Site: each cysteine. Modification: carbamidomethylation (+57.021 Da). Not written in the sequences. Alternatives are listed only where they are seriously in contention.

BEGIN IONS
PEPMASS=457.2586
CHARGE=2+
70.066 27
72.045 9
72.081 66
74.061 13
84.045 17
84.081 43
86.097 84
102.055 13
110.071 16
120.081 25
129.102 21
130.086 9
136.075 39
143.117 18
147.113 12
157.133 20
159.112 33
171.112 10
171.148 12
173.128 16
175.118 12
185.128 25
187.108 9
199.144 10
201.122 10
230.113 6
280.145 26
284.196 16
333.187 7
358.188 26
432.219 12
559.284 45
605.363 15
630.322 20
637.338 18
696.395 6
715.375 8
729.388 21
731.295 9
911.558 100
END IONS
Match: LAVAPEGTR, 0.99
PTMs: none
Molecular formula: C39H68N12O13
Calculated monoisotopic mass: 912.5029 Da
Error: -0.3 ppm
Bond coverage: 5 of 8
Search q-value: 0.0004
Stretches of unproven order: L1-A2, P5-E6, G7-T8
Peak annotations:
175.118,y1
333.187,y3
559.284,y5
280.145,y5 2+
630.322,y6
729.388,y7
185.128,b2
284.196,b3
157.133,a2
143.117,int. AV-CO
171.112,int. AV
70.066,immonium P
72.081,immonium V
74.061,immonium T
84.045,immonium E-H2O
86.097,immonium L/I
102.055,immonium E

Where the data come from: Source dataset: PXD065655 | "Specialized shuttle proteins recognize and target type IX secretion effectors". Species: Flavobacterium johnsoniae. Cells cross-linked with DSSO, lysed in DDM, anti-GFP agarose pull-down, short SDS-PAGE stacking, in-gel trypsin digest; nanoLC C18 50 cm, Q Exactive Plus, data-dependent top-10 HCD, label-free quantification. Sample details: strain: CJ1827 (streptomycin-resistant derivative of ATCC 17061); material: cell lysate; medium: Casitone Yeast Extract (CYE); extract: anti-GFP co-immunoprecipitation after DSSO cross-linking. Digestion: trypsin. Note that the instrument was Q Exactive Plus. The software merged each recognised isotope cluster into one peak at charge 1.